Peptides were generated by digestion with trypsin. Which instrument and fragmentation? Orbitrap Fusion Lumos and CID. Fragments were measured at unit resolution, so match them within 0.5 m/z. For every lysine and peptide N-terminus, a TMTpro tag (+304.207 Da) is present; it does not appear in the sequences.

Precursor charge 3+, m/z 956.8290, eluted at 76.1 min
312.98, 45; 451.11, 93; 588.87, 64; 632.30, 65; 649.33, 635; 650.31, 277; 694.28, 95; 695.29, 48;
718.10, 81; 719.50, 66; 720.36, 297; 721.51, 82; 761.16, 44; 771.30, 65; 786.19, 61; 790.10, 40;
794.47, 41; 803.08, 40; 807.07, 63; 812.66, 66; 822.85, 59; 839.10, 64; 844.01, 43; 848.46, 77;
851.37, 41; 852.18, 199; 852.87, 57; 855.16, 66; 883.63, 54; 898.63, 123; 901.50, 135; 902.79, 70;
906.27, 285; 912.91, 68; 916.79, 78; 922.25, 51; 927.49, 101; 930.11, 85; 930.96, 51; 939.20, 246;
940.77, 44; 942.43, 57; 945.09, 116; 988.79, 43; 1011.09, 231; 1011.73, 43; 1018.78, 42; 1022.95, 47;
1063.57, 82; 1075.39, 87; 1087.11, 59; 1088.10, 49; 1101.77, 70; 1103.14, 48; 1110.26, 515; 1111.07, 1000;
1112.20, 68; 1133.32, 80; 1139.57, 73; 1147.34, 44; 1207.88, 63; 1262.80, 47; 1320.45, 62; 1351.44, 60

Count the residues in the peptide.
23 residues long.

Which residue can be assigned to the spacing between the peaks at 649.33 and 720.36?
The gap is 71.03, which matches alanine (A), residue mass 71.04.

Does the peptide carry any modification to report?
Negative.

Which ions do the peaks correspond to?
y1 451.11
y3 649.33
y4 720.36
y5 848.46
y16++ 939.20
b4 694.28
b18++ 1011.09
b19++ 1075.39
b20++ 1110.26
y3-NH3 632.30
b15-H2O++ 852.18
y11++ or b12++ 718.10
y3 M+1 650.31
b4 M+1 695.29
y4 M+1 721.51

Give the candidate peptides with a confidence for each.
NTSSPEAAAEGDSTVEGLQAPTK
Estimated confidence: 99%
Could also be: none